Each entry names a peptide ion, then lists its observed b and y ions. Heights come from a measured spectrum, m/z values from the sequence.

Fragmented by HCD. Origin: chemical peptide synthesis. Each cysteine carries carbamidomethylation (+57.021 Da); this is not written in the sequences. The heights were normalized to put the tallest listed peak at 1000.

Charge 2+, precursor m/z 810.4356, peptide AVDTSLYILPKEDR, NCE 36
-----
171.11 / 220 <b2>
175.12 / 370 <y1>
286.14 / 210 <b3>
290.15 / 200 <y2>
387.19 / 100 <b4>
419.19 / 50 <y3>
474.22 / 50 <b5>
517.29 / 30 <y8 2+>
547.28 / 40 <y4>
573.83 / 20 <y9 2+>
587.30 / 60 <b6>
617.35 / 20 <y10 2+>
644.34 / 1000 <y5>
667.87 / 10 <y11 2+>
750.37 / 40 <b7>
757.42 / 640 <y6>
863.45 / 10 <b8>
870.50 / 670 <y7>
1033.57 / 920 <y8>
1146.65 / 330 <y9>
1233.68 / 270 <y10>
1334.73 / 80 <y11>
1449.76 / 110 <y12>
-----

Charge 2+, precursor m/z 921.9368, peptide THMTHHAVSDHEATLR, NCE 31
-----
175.12 / 250 <y1>
239.11 / 450 <b2>
288.20 / 50 <y2>
370.15 / 500 <b3>
460.29 / 250 <y4>
471.20 / 300 <b4>
608.26 / 350 <b5>
618.31 / 150 <y11 2+>
686.84 / 150 <y12 2+>
726.39 / 950 <y6>
737.36 / 300 <y13 2+>
745.32 / 300 <b6>
802.88 / 600 <y14 2+>
816.36 / 250 <b7>
871.41 / 200 <y15 2+>
915.43 / 250 <b8>
928.45 / 350 <y8>
1027.52 / 300 <y9>
1098.55 / 900 <y10>
1117.48 / 300 <b10>
1235.61 / 1000 <y11>
1372.67 / 350 <y12>
1473.72 / 200 <y13>
-----

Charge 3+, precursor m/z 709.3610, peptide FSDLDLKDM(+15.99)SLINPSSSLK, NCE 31
-----
147.11 / 130 <y1>
235.11 / 330 <b2>
260.20 / 90 <y2>
309.68 / 110 <y6 2+>
347.23 / 80 <y3>
350.13 / 360 <b3>
366.70 / 30 <y7 2+>
434.26 / 110 <y4>
463.22 / 50 <b4>
521.29 / 100 <y5>
541.25 / 30 <b9 2+>
578.25 / 90 <b5>
584.76 / 40 <b10 2+>
618.35 / 1000 <y6>
641.31 / 10 <b11 2+>
691.33 / 60 <b6>
718.38 / 170 <y13 2+>
732.39 / 780 <y7>
774.92 / 160 <y14 2+>
832.43 / 160 <y15 2+>
845.47 / 550 <y8>
888.97 / 100 <y16 2+>
934.45 / 80 <b8>
946.49 / 180 <y17 2+>
958.56 / 120 <y9>
990.00 / 170 <y18 2+>
1045.59 / 100 <y10>
1081.49 / 30 <b9>
1168.52 / 80 <b10>
1192.62 / 50 <y11>
1281.60 / 50 <b11>
1307.65 / 100 <y12>
-----

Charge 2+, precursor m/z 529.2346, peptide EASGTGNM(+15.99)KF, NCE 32
-----
166.09 / 360 <y1>
201.09 / 400 <b2>
288.12 / 40 <b3>
294.18 / 420 <y2>
357.17 / 180 <y6 2+>
385.68 / 50 <y7 2+>
429.19 / 120 <y8 2+>
441.22 / 250 <y3>
446.19 / 10 <b5>
446.70 / 20 <b9 2+>
464.71 / 20 <y9 2+>
503.21 / 20 <b6>
555.26 / 210 <y4>
612.28 / 1000 <y5>
713.33 / 380 <y6>
770.35 / 480 <y7>
857.38 / 800 <y8>
928.42 / 70 <y9>
-----